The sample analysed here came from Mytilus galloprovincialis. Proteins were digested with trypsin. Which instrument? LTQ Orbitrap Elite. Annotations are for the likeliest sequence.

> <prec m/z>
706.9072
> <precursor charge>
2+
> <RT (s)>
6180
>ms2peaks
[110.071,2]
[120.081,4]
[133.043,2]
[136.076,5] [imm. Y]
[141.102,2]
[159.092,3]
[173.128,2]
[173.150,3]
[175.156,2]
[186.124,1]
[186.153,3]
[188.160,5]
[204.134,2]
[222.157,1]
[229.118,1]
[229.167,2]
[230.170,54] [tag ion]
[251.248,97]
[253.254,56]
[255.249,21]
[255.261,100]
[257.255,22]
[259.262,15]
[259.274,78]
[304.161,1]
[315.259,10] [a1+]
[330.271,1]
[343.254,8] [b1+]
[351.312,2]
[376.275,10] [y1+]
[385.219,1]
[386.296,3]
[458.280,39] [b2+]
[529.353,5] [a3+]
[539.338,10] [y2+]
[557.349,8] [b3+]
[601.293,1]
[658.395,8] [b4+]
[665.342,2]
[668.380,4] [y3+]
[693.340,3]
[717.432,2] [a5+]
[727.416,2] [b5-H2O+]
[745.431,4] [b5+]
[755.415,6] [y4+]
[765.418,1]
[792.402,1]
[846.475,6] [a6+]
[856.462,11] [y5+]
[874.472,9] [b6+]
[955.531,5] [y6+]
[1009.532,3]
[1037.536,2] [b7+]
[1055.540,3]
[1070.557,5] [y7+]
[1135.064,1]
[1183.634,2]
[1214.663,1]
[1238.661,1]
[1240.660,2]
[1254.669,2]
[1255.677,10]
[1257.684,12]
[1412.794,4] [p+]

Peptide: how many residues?
8 amino acid residues.

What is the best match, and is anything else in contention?
(tmt)-LDVTSEYK(tmt)
How sure: 99%
Not ruled out: none found

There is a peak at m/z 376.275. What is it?
Identity of m/z 376.275: y1+ - the last residue (K), charge 1+.

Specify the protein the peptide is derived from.
protein-glutamine gamma-glutamyltransferase (MGAL_10B067886, A0A8B6FD26), residues 583 to 590; number of other genes with the same peptide: 2.

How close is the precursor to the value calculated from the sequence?
Against the calculated m/z of 706.9055, the error is +2.4 ppm.